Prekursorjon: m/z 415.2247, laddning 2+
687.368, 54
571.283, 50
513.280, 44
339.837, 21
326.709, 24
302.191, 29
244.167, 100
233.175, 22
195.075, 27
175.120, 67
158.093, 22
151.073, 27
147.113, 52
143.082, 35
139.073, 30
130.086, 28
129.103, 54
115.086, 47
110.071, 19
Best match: AAVQESPK
Probability correct: 90%
Mods: none
Elemental formula: C35H60N10O13
Explained intensity: 56%
Precursor neutral mass: 828.435 Da
Assignments:
115.086  a_2
129.103  y_1-18
130.086  y_1-17
143.082  b_2
147.113  y_1
244.167  y_2
571.283  y_5-17
687.368  y_6

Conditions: Sample source (organism): Drosophila melanogaster. The sample: strain: Schneider 2 (S2) cells; material: cultured cells; medium: Sf-900II serum-free medium. Digestion of the proteins employed trypsin.